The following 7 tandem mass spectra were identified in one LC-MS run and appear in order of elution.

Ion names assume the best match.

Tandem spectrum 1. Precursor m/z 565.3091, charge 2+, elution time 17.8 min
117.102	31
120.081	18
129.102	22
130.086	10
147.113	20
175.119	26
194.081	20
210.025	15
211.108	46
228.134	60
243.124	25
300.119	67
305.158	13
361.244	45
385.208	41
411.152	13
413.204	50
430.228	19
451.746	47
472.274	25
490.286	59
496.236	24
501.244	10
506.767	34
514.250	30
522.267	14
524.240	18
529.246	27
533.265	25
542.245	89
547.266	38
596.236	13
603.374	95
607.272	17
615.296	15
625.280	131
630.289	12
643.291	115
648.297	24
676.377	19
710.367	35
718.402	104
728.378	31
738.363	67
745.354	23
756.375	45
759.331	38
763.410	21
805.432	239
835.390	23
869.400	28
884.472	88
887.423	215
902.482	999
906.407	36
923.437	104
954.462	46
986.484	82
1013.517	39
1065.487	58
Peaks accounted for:
147.11 y1
361.24 y3
490.29 y4
603.37 y5
718.40 y6
805.43 y7
902.48 y8
451.75 y8^2
228.13 b2
129.10 y1-18
130.09 y1-17
472.27 y4-18
884.47 y8-18
1013.52 y9-17
506.77 y9-18^2
211.11 b2-17
300.12 int. PSD
413.20 int. PSDI
542.25 int. PSDIE
643.29 int. PSDIET
Call: VQPSDIETLK (confidence 99%)
Formula: C49H84N12O18
Monoisotopic mass: 1128.6027 Da
Mass error: +0.9 ppm
Intensity explained: 60%

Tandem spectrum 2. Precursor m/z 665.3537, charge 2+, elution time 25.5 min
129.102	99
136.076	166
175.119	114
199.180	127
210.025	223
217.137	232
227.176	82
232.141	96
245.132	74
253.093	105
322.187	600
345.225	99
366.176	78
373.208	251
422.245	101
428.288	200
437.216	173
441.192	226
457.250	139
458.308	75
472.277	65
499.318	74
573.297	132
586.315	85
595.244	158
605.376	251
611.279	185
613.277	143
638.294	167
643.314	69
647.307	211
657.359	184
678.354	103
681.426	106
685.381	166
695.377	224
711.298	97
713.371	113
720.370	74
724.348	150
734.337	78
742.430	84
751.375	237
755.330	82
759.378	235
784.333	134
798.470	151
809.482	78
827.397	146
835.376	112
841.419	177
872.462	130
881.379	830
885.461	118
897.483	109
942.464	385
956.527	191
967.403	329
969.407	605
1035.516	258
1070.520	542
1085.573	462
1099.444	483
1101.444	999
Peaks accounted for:
373.21 y3
472.28 y4
586.32 y5
685.38 y6
798.47 y7
956.53 y9
1085.57 y10
245.13 b2
129.10 y1-18
841.42 b8-17
217.14 a2
Call: MLEGTIVNVPEK (confidence 90%)
Formula: C58H100N14O19S
Monoisotopic mass: 1328.7010 Da
Mass error: -6.1 ppm
Intensity explained: 15%

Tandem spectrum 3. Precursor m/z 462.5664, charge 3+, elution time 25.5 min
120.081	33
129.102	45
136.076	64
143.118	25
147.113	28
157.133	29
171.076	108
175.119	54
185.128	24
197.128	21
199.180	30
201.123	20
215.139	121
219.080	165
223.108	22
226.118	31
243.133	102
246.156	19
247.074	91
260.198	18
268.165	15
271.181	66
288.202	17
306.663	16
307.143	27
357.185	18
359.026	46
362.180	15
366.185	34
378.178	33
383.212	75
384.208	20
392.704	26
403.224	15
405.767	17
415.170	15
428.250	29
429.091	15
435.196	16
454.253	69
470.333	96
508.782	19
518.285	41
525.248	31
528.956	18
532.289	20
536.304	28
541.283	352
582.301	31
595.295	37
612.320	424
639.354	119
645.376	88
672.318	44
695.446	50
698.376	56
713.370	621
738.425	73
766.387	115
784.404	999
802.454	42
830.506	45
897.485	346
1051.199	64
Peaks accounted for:
175.12 y1
246.16 y2
383.21 y3
454.25 y4
541.28 y5
612.32 y6
306.66 y6^2
713.37 y7
357.19 y7^2
784.40 y8
392.70 y8^2
897.49 y9
247.07 b2
366.19 y3-17
595.30 y6-17
766.39 y8-18
219.08 a2
157.13 int. IA-28
185.13 int. IA
215.14 int. LE-28
243.13 int. LE
Call: DMLEIATASAHAR (confidence 99%)
Formula: C57H96N18O20S
Monoisotopic mass: 1384.6769 Da
Mass error: +0.3 ppm
Intensity explained: 69%

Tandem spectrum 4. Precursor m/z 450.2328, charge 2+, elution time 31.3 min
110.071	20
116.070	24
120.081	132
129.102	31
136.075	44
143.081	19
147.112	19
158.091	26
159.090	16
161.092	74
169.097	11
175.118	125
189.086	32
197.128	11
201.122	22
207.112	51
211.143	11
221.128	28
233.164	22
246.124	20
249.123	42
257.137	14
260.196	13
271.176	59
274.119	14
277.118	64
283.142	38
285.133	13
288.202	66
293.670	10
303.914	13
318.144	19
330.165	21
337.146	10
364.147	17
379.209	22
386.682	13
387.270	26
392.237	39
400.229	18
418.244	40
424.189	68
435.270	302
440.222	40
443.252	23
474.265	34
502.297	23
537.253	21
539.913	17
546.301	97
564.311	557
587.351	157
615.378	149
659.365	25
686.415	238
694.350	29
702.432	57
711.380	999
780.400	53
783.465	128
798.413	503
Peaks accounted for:
175.12 y1
288.20 y2
435.27 y3
564.31 y4
711.38 y5
798.41 y6
189.09 b2
158.09 y1-17
271.18 y2-17
418.24 y3-17
546.30 y4-18
694.35 y5-17
780.40 y6-18
318.14 b3-18
161.09 a2
249.12 int. FE-28
277.12 int. FE
364.15 int. SFE
120.08 immonium F
Call: TSFEFLR (confidence 99%)
Formula: C42H62N10O12
Monoisotopic mass: 898.4549 Da
Mass error: -4.2 ppm
Intensity explained: 67%
Probably co-isolated: LPALDVIR [z=2] - b2 211.14, y3 387.27, y4 502.30, y5 615.38, y6 686.42, y7 783.47

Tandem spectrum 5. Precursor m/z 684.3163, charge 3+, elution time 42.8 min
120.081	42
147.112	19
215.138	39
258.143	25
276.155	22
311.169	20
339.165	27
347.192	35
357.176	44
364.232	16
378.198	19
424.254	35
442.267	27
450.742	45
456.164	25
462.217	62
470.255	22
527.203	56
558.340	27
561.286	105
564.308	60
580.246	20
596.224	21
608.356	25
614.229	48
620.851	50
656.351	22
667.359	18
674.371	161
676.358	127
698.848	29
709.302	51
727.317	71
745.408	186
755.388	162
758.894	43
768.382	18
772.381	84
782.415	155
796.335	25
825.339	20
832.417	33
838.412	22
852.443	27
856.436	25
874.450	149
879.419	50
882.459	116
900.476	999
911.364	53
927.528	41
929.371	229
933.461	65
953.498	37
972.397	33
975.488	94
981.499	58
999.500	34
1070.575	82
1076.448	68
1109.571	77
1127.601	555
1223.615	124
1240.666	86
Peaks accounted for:
147.11 y1
276.16 y2
347.19 y3
462.22 y4
561.29 y5
674.37 y6
745.41 y7
874.45 y8
975.49 y9
456.16 b4
527.20 b5
614.23 b6
727.32 b7
929.37 b9
1076.45 b10
258.14 y2-18
856.44 y8-18
596.22 b6-18
709.30 b7-18
796.34 b8-18
911.36 b9-18
580.25 b11-18^2
120.08 immonium F
Call: SAC(cam)HASLSDFTEALVDAEK (confidence 99%)
Formula: C86H135N23O33S
Monoisotopic mass: 2049.9313 Da
Mass error: -2.1 ppm
Intensity explained: 31%

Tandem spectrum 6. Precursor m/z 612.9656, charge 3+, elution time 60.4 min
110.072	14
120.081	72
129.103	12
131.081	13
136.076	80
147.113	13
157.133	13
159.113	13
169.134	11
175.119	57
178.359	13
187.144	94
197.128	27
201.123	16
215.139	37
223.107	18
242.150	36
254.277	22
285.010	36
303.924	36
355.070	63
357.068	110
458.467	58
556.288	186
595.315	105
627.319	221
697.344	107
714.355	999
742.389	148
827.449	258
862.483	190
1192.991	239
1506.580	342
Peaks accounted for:
175.12 y1
556.29 y4
627.32 y5
714.36 y6
827.45 y7
215.14 b2
197.13 b2-18
187.14 a2
201.12 int. LS
120.08 immonium F
136.08 immonium Y
Call: TLVDMEASYLSASFFR (confidence 90%)
Formula: C83H125N19O26S
Monoisotopic mass: 1835.8764 Da
Mass error: -0.8 ppm
Intensity explained: 56%

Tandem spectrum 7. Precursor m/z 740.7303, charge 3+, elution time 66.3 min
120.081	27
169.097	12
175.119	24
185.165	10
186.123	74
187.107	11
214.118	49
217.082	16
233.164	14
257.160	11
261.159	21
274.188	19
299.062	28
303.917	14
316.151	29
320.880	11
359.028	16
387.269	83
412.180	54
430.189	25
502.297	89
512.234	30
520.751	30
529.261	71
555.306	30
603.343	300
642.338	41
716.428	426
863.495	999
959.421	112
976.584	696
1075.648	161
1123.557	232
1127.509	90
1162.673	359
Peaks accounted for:
175.12 y1
274.19 y2
387.27 y3
502.30 y4
603.34 y5
716.43 y6
863.50 y7
976.58 y8
1075.65 y9
1162.67 y10
214.12 b2
430.19 b4
529.26 b5
642.34 b6
959.42 b9
257.16 y2-17
412.18 b4-18
512.23 b5-17
1127.51 b11-18
186.12 a2
169.10 int. VS-18
187.11 int. VS
217.08 int. SE
233.16 int. LF-28
261.16 int. LF
316.15 int. VSE
120.08 immonium F
Call: NVSEVLDDSVSVLFLTDIVR (confidence 99%)
Formula: C98H162N24O34
Monoisotopic mass: 2219.1685 Da
Mass error: +0.2 ppm
Intensity explained: 91%

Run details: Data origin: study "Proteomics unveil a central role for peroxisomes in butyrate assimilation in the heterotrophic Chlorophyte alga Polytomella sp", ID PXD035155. The analysed material came from Polytomella sp. SAG 198.80. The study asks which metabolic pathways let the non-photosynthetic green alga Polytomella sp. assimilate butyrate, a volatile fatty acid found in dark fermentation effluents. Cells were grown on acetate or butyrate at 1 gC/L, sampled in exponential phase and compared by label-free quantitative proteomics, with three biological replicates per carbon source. Conditions of this sample: strain: SAG 198.80; material: cells; medium: HBP medium with butyrate (1 gC/L); time: exponential growth phase. Proteolytic enzyme: trypsin. The instrument was Q Exactive HF.